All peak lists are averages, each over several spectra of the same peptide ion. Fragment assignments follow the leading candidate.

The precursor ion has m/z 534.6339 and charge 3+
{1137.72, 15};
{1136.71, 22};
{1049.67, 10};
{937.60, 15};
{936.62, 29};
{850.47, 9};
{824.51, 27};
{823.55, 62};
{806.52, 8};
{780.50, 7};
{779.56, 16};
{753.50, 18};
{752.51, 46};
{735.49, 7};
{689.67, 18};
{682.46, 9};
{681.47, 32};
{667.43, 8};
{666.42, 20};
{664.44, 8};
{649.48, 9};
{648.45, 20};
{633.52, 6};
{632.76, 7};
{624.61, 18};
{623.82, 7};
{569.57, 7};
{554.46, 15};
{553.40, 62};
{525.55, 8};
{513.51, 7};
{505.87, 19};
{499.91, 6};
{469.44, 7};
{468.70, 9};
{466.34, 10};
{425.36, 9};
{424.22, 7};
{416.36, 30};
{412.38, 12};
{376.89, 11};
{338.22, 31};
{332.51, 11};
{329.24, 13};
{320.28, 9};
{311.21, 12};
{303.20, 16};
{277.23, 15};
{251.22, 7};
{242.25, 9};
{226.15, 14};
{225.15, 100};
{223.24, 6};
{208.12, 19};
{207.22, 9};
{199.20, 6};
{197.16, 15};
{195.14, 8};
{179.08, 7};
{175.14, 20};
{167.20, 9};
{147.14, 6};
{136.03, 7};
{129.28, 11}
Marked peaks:
- y1, 175.14
- a2, 197.16
- b2-H2O, 207.22
- b2, 225.15
- b5++ or y4++, 277.23
- y2, 303.20
- b3-H2O, 320.28
- b3, 338.22
- y6++, 376.89
- y7++, 412.38
- y3, 416.36
- b4, 466.34
- y8++, 468.70
- y13+++, 505.87
- y4, 553.40
- y4 13C, 554.46
- b6-H2O, 648.45
- b6-H2O 13C, 649.48
- y5-NH3, 664.44
- b6, 666.42
- b6 13C, 667.43
- y5, 681.47
- y5 13C, 682.46
- y12++, 689.67
- y6-NH3, 735.49
- y6, 752.51
- y6 13C, 753.50
- b7, 779.56
- b7 13C, 780.50
- y7-NH3, 806.52
- y7, 823.55
- y7 13C, 824.51
- b8, 850.47
- y8, 936.62
- y8 13C, 937.60
- y9 or b10, 1049.67
- y10, 1136.71
- y10 13C, 1137.72
Proposed peptide: SHIQSLLAAQHLQR
Confidence in the match: very strong
Modifications: none | Monoisotopic mass: 1600.8798 Da | Order not fixed by the main ion series: S5-L6

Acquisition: The analysed material came from Zea mays. Fragmentation = HCD. Fragments were measured at unit resolution, so match them within 0.5 m/z.